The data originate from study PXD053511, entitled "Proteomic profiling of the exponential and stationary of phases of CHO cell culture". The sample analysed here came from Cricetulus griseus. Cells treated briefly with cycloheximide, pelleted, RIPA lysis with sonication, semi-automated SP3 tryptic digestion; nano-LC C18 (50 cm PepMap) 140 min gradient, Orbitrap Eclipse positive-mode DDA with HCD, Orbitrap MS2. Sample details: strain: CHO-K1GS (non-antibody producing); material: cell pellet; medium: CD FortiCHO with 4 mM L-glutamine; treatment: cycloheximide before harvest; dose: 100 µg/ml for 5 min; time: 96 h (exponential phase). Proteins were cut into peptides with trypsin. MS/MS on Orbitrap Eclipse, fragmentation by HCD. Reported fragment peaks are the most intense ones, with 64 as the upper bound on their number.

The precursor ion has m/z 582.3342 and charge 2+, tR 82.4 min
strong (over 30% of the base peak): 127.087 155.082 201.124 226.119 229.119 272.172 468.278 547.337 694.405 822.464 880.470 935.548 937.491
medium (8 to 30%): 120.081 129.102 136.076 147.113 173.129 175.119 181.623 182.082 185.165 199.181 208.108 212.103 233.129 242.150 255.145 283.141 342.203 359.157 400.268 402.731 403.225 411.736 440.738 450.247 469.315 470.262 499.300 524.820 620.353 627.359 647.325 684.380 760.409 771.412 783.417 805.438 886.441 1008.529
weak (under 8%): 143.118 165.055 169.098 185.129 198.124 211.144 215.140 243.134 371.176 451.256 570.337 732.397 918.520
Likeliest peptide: DLLQFFKPR, probability 0.99
Calculated mass: 1162.6499 Da
Intensity explained: 51%
Bond coverage: 8 of 8
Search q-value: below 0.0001
Precursor neutral mass: 1162.654 Da
Fragment assignments:
694.405 → y5
822.464 → y6
229.119 → b2
201.124 → a2
547.337 → y4
272.172 → y2
468.278 → y7++
935.548 → y7
342.203 → b3
120.081 → imm. F
242.150 → int. LQ
400.268 → y3
403.225 → y6-NH3++
411.736 → y6++
175.119 → y1
524.820 → y8++
805.438 → y6-NH3
470.262 → b4
255.145 → y2-NH3
918.520 → y7-NH3